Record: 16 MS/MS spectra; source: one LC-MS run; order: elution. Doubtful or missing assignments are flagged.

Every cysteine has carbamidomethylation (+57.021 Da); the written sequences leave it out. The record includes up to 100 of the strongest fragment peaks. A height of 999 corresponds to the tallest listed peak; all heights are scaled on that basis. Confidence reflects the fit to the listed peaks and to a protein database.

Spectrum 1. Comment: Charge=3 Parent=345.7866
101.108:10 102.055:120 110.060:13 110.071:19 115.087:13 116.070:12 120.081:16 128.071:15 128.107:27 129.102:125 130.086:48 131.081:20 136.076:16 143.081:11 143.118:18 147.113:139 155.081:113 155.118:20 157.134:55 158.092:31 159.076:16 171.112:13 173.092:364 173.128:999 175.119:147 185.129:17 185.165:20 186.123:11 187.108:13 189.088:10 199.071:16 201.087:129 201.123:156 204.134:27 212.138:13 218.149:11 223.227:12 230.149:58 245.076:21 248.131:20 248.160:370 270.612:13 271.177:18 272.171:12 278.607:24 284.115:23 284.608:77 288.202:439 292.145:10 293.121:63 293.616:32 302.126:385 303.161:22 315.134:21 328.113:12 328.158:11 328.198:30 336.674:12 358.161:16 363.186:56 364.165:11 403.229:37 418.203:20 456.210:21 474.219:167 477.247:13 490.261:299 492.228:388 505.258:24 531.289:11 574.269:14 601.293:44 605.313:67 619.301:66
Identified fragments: none
Match: none found
Precursor neutral mass: 1034.338 Da

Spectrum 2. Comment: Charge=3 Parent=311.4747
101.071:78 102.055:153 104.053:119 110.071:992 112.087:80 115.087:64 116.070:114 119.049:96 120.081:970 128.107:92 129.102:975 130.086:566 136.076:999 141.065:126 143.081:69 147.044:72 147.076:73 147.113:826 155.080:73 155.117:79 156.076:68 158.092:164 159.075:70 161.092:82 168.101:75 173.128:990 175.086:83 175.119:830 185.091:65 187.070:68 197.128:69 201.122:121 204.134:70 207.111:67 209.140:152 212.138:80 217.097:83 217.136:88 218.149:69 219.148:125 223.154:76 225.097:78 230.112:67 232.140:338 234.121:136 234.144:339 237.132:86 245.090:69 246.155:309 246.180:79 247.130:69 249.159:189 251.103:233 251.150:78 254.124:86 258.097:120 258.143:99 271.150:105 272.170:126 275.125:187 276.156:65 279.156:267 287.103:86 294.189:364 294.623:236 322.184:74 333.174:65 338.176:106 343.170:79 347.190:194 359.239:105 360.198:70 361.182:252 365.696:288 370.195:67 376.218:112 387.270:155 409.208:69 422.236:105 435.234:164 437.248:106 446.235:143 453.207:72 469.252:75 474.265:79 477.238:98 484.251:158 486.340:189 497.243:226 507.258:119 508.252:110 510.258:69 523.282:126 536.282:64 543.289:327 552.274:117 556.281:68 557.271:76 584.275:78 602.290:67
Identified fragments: none
Match: no peptide assigned
Precursor neutral mass: 931.402 Da

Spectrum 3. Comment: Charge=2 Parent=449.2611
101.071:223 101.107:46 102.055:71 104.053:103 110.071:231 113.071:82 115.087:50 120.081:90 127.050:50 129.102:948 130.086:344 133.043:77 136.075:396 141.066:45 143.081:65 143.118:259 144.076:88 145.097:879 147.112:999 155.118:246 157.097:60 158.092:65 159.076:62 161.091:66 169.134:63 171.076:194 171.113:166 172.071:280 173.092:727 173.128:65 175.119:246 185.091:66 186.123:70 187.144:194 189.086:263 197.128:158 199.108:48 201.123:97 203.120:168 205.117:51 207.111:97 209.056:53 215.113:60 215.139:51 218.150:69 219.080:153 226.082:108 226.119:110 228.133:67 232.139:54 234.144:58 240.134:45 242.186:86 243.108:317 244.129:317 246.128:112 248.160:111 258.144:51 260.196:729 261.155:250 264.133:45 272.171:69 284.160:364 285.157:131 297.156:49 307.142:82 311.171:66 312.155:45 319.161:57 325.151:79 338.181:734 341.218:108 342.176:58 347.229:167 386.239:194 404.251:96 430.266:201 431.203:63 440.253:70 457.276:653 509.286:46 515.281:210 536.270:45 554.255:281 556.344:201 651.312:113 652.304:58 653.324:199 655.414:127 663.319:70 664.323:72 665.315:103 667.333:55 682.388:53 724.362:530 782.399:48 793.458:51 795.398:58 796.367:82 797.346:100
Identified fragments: 147.112 is y1 | 261.155 is y2 | 457.276 is y4 | 556.344 is y5 | 655.414 is y6 | 172.071 is b2 | 243.108 is b3 | 342.176 is b4 | 129.102 is y1-18 | 130.086 is y1-17 | 244.129 is y2-17 | 226.082 is b3-17 | 325.151 is b4-17 | 144.076 is a2 | 215.113 is a3 | 440.253 is p-18^2 | 228.133 is GAV internal | 311.171 is PVN internal | 101.107 is Imm-K
Match: NGAVVPVNK
Conf.: 0.90
Other candidates: none
Theoretical neutral mass: 896.5080 Da; Error: -0.4 ppm; Intensity explained: 30%; Precursor neutral mass: 896.508 Da

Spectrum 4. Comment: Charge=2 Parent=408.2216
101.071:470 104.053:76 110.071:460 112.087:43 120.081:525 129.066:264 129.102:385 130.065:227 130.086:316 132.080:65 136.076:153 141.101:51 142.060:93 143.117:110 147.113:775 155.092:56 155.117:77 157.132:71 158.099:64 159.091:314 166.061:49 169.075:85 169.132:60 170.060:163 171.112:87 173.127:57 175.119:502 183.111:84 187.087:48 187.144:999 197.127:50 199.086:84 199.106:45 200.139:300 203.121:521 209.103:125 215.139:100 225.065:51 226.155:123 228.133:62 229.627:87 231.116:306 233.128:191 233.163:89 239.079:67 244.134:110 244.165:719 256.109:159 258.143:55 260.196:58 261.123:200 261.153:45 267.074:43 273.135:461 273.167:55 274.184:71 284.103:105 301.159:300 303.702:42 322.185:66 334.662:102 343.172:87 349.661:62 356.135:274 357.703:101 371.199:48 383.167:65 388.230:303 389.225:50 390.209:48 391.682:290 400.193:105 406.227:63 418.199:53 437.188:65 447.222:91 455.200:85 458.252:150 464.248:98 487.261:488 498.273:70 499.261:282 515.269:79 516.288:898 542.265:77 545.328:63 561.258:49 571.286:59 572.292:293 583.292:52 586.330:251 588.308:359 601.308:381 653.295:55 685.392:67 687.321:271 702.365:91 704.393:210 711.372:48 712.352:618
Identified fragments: none
Match: no peptide assigned
Precursor neutral mass: 814.429 Da

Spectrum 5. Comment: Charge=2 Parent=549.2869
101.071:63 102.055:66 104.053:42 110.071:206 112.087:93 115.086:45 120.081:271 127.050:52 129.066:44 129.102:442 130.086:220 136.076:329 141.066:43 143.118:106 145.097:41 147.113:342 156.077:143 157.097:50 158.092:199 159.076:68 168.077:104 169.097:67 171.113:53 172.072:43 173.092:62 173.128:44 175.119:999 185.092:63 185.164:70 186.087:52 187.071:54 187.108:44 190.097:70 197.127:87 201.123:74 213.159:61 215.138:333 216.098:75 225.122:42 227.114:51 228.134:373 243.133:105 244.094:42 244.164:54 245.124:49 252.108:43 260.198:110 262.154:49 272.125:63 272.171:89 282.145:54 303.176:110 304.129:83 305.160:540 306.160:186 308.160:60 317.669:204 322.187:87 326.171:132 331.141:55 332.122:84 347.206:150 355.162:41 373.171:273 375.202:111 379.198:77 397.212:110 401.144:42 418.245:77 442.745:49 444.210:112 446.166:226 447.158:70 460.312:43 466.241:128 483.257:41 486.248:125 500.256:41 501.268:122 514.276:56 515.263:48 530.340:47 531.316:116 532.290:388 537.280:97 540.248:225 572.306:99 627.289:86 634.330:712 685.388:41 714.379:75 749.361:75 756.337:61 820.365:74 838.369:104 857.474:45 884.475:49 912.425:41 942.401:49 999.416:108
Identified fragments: 147.113 is y1 | 260.198 is y2 | 460.312 is y4 | 172.072 is b2 | 838.369 is b8 | 129.102 is y1-18 | 130.086 is y1-17 | 820.365 is b8-18 | 110.071 is Imm-H
Match: GNDDHVSIIK
Conf.: 0.40
Other candidates: none
Precursor neutral mass: 1096.559 Da

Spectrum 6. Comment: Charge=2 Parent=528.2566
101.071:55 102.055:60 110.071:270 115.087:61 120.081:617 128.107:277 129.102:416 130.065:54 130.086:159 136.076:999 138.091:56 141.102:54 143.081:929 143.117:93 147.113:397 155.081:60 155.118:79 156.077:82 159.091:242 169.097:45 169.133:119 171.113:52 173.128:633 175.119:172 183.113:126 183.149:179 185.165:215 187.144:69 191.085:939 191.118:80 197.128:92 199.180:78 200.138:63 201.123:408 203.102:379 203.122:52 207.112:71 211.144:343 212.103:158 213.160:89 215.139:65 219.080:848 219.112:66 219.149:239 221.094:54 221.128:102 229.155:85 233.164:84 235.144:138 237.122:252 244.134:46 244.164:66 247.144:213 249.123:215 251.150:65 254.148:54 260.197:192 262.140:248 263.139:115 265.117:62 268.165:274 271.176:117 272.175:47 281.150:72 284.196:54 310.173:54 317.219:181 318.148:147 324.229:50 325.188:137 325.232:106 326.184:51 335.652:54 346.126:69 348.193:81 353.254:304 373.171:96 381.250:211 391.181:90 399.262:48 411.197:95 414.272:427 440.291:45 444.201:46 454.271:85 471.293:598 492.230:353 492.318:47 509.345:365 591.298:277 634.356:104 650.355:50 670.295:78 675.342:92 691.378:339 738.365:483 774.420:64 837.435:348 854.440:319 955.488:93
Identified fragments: none
Match: no confident match
Precursor neutral mass: 1054.499 Da

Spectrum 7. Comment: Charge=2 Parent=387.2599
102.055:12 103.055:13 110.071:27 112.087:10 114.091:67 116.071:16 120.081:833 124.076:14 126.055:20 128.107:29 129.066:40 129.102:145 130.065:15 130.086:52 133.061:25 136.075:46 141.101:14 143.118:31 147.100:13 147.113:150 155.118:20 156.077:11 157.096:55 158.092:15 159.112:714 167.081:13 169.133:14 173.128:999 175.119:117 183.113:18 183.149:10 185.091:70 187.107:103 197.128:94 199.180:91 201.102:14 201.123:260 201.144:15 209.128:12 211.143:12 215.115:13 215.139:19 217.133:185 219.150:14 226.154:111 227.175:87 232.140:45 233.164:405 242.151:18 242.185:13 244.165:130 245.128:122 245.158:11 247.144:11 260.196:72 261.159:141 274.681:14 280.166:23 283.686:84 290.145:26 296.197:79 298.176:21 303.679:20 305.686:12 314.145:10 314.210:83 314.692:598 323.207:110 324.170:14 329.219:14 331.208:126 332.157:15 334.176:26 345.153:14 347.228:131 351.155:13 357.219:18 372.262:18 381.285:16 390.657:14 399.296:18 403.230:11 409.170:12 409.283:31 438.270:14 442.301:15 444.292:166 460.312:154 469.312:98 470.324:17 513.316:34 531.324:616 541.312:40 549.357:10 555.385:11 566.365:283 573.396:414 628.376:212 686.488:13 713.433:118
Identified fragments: 147.113 is y1 | 260.196 is y2 | 347.228 is y3 | 460.312 is y4 | 573.396 is y5 | 201.123 is b2 | 314.210 is b3 | 129.102 is y1-18 | 130.086 is y1-17 | 242.185 is y2-18 | 329.219 is y3-18 | 442.301 is y4-18 | 555.385 is y5-18 | 183.113 is b2-18 | 296.197 is b3-18 | 409.283 is b4-18 | 173.128 is a2
Match: SLLLSIK
Conf.: 0.85
Other candidates: SLILSLK (0.05)
Theoretical neutral mass: 772.5058 Da; Error: -0.8 ppm; Intensity explained: 28%; Precursor neutral mass: 772.505 Da

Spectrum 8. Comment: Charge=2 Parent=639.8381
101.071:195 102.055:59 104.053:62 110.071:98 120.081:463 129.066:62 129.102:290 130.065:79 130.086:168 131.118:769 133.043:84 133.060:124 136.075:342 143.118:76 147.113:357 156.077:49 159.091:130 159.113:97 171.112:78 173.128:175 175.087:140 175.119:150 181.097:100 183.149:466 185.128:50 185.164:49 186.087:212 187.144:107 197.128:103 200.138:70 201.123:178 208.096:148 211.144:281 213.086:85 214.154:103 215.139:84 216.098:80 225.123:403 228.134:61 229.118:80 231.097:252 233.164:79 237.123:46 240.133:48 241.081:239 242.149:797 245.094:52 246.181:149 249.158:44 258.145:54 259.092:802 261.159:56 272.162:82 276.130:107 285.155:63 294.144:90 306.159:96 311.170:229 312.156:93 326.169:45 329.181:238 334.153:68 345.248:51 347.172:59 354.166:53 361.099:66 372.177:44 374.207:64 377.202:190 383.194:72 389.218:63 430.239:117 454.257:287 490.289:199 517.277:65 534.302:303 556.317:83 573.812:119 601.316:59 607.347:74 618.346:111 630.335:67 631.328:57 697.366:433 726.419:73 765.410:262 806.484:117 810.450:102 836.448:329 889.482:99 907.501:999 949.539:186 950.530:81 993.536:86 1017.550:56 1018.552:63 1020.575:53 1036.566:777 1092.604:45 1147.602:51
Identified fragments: 175.119 is y1 | 534.302 is y4 | 697.366 is y5 | 810.450 is y6 | 907.501 is y7 | 454.257 is y7^2 | 259.092 is b2 | 372.177 is b3 | 517.277 is y4-17 | 241.081 is b2-18 | 354.166 is b3-18 | 102.055 is a1 | 231.097 is a2 | 631.328 is p-17^2 | 374.207 is PIY internal | 136.075 is Imm-Y
Match: EEIPIYPVYR
Conf.: 0.95
Other candidates: none
Theoretical neutral mass: 1277.6656 Da; Error: -3.1 ppm; Intensity explained: 26%; Precursor neutral mass: 1277.662 Da

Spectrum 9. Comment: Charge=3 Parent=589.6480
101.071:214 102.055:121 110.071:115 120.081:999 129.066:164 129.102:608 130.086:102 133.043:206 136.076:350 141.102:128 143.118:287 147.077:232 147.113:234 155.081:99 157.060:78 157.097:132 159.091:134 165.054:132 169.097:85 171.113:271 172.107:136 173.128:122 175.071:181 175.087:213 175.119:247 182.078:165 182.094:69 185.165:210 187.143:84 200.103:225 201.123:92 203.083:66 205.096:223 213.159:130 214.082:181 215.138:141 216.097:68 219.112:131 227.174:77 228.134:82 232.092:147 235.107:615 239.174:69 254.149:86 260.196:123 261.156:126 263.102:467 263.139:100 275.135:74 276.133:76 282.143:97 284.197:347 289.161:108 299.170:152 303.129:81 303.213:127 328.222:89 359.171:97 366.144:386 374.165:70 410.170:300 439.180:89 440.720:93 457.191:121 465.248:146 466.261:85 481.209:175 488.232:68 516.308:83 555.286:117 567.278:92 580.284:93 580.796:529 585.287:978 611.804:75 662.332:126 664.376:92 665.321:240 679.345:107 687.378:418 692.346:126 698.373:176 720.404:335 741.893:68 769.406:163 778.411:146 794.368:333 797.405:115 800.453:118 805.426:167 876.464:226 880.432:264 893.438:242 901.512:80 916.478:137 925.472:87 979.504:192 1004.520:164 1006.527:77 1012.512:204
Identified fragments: none
Match: no reliable match
Precursor neutral mass: 1765.922 Da

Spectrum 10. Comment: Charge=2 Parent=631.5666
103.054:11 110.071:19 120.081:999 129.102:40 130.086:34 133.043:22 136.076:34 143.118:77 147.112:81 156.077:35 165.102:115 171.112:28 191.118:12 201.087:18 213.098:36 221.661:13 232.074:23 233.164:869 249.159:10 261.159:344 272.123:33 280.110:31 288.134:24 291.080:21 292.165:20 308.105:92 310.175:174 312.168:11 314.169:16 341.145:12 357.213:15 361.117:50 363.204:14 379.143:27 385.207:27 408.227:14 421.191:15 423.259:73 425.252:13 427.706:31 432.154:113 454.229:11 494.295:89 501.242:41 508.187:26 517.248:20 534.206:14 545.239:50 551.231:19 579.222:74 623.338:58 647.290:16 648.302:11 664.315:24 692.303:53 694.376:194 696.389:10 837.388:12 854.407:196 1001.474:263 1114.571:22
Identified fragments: none
Match: unassigned
Precursor neutral mass: 1261.119 Da
Seems to contain ions of: FLFCAEAIYK (2+), giving 147.112 is y1 | 261.159 is b2 | 310.175 is y2 | 408.227 is b3 | 423.259 is y3 | 494.295 is y4 | 623.338 is y5 | 694.376 is y6 | 854.407 is y7 | 1001.474 is y8

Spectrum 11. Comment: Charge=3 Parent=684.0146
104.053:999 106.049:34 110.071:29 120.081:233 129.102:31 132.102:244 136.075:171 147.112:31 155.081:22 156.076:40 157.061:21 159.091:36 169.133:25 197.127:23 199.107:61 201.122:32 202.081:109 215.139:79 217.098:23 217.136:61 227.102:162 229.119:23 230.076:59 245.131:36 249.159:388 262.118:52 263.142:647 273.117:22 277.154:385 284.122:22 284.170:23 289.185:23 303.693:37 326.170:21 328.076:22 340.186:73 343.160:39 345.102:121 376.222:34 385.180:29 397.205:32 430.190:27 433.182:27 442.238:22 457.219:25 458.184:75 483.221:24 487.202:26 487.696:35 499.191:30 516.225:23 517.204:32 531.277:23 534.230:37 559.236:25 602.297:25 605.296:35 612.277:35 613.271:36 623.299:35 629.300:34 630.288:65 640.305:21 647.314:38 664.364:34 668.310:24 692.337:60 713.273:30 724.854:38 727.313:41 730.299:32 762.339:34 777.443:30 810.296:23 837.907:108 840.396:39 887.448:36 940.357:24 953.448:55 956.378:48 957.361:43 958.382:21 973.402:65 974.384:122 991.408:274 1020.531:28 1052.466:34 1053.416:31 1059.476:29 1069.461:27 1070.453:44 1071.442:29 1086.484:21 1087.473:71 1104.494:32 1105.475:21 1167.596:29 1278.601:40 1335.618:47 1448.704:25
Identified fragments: none
Match: unassigned
Precursor neutral mass: 2049.022 Da

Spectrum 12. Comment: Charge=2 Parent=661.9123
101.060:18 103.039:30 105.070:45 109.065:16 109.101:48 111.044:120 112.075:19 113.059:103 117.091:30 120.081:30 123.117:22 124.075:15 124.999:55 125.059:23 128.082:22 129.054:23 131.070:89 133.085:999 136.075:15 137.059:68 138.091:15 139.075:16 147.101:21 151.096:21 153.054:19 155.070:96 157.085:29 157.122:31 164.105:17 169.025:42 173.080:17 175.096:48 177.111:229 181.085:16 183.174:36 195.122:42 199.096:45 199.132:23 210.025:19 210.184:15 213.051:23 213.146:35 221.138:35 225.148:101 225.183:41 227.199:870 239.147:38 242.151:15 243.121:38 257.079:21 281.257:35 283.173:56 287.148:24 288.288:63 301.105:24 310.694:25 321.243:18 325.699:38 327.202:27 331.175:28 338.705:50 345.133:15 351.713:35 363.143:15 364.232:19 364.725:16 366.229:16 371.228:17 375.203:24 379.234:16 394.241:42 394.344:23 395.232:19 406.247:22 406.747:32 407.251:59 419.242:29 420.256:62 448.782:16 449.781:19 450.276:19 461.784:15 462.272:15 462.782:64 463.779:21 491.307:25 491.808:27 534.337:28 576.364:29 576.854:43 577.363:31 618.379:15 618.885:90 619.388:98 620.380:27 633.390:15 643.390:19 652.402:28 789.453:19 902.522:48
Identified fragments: none
Match: none found
Precursor neutral mass: 1321.810 Da

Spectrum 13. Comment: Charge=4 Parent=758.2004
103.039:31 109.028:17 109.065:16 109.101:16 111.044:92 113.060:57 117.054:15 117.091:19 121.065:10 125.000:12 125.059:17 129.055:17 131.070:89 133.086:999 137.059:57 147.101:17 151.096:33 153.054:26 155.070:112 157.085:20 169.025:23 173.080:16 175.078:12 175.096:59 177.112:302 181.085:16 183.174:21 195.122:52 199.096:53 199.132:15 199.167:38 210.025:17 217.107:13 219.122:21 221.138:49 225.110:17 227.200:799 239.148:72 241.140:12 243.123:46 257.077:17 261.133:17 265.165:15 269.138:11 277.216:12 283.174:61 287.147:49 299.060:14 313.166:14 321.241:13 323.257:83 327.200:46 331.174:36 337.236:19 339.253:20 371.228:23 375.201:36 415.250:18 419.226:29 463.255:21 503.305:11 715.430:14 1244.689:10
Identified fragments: none
Match: no peptide assigned
Precursor neutral mass: 3028.772 Da

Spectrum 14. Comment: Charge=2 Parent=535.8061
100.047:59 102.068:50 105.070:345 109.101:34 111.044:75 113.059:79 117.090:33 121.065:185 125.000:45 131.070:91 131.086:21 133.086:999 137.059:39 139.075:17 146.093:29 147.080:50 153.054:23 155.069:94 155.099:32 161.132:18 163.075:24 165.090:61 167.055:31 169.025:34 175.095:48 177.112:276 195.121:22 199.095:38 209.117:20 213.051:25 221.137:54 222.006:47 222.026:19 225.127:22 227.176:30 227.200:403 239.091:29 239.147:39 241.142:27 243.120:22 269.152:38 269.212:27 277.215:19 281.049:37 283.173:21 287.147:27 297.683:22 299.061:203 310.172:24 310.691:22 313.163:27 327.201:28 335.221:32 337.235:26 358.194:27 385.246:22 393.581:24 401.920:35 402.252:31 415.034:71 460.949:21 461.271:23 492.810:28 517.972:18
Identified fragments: none
Match: no reliable match
Precursor neutral mass: 1069.598 Da

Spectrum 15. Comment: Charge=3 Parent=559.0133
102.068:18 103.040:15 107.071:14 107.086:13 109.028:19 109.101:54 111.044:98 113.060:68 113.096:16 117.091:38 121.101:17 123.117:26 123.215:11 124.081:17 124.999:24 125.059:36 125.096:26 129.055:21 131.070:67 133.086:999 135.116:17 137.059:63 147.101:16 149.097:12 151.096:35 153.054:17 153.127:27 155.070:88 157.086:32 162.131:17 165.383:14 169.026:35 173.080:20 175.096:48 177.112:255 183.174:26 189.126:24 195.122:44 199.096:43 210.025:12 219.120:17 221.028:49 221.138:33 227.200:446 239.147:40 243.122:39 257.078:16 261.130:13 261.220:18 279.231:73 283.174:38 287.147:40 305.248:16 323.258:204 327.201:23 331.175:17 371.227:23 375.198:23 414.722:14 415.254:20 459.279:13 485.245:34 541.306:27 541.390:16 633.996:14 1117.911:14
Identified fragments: none
Match: unassigned
Precursor neutral mass: 1674.018 Da

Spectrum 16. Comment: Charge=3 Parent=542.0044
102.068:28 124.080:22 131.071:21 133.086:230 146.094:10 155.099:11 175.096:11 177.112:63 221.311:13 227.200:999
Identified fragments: none
Match: not identified
Precursor neutral mass: 1622.991 Da

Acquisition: The sample analysed here came from Arabidopsis thaliana. The study looks for proteins that interact with QQS in Arabidopsis anthers at flower stages 12-15. Anthers from plants overexpressing tagged QQS (35S:QQS-Flag or 35S:QQS-GFP) and from wild type were immunoprecipitated with anti-FLAG or anti-GFP and analysed by MS. Wild type serves as the background control for each tag. Cleavage enzyme: trypsin. Spectra were recorded on LTQ using HCD fragmentation.